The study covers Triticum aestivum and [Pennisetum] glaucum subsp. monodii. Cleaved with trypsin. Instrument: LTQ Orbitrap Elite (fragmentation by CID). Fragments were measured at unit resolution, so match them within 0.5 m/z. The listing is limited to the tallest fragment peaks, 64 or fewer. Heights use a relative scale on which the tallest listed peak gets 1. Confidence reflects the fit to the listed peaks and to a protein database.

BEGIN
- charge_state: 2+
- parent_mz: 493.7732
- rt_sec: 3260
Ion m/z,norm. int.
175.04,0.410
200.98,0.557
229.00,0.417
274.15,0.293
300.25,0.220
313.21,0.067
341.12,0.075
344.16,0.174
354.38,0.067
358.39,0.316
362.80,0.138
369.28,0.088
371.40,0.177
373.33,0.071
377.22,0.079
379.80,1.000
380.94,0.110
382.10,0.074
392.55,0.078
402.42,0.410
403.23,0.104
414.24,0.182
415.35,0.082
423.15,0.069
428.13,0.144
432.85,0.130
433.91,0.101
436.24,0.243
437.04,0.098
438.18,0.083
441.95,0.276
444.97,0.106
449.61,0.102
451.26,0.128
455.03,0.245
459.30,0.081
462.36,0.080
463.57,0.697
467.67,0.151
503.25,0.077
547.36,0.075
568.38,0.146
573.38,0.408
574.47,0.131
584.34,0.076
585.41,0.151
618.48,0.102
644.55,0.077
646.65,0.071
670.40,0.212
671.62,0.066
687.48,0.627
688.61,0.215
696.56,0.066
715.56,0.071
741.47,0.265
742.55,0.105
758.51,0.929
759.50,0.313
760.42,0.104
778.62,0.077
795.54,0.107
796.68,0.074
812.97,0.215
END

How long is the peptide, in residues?
The peptide has 8 residues.

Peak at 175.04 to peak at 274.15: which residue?
The spacing of 99.11 matches valine (V), whose residue mass is 99.07.

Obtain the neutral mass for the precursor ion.
By the relation M = (m/z − 1.00728) × 2, M is 985.532 Da.

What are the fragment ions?
175.04 is y1+ +R, 274.15 is y2+ +V, 402.42 is y3+ +Q, 573.38 is y4+ +K[+43.0058], 687.48 is y5+ +N, 758.51 is y6+ +A, 379.80 is y6++, 300.25 is b3+ +DLA, 414.24 is b4+ +N, 585.41 is b5+ +K[+43.0058], 670.40 is y5-NH3+, 741.47 is y6-NH3+, 568.38 is b5-NH3+, 795.54 is b7-NH3+, 403.23 is y3+ iso1, 574.47 is y4+ iso1, 688.61 is y5+ iso1, 742.55 is y6-NH3+ iso1, 759.50 is y6+ iso1

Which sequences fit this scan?
DLANK[+43.0058]QVR (prob. 0.90)

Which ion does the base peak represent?
The annotation at m/z 379.80 is y6++, which stands for the last 6 residues (ANKQVR), charge 2+.

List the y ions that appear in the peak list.
y1, y2, y3, y4, y5 and y6.

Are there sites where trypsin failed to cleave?
No missed cleavages.